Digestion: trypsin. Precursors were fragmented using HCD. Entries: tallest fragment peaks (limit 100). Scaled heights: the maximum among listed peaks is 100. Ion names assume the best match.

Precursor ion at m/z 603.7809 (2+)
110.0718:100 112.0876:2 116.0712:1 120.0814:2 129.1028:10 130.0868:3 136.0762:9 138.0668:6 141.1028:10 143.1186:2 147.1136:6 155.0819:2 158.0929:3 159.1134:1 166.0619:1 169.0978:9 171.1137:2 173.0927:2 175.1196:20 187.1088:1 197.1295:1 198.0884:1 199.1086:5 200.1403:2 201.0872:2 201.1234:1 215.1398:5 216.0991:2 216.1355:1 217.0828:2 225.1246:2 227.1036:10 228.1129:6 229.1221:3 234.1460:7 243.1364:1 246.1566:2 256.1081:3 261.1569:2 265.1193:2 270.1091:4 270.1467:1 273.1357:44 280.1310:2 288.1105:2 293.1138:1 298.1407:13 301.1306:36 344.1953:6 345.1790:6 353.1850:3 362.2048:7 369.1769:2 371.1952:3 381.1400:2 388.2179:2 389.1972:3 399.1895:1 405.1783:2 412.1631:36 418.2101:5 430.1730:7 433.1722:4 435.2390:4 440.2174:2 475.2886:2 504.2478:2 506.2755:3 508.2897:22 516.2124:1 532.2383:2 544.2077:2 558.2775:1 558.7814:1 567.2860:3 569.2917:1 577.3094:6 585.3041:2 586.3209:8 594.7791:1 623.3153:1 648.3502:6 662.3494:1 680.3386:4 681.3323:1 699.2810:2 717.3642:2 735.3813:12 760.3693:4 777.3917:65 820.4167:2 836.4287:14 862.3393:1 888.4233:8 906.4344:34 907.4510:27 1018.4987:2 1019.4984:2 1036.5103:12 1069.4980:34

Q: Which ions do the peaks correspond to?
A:
175.1196: y1 +R
246.1566: y2 +A
508.2897: y4 +YV
623.3153: y5 +D
680.3386: y6 +G
777.3917: y7 +P
389.1972: y7^2+
906.4344: y8 +E
1069.4980: y9 +Y
301.1306: b2 +HY
430.1730: b3 +E
699.2810: b6 +PGD
862.3393: b7 +Y
158.0929: y1-17
760.3693: y7-17
888.4233: y8-18
412.1631: b3-18
273.1357: a2
594.7791: precursor-18^2+
143.1186: internal-VA-28
155.0819: internal-PG
171.1137: internal-VA
199.1086: internal-EP-28
227.1036: internal-EP
265.1193: internal-YE-28
270.1091: internal-PGD
293.1138: internal-YE
433.1722: internal-PGDY
532.2383: internal-PGDYV
110.0718: imm. H
112.0876: imm. R-17
136.0762: imm. Y

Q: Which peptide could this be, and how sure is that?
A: HYEPGDYVAR, almost certain
Likely also present: APEATSAAAPYR [z=2] - b2 169.0978, b3 298.1407, b4 369.1769, y3 435.2390, y4 506.2755, y5 577.3094, y6 648.3502, y7 735.3813, y8 836.4287, y10 1036.5103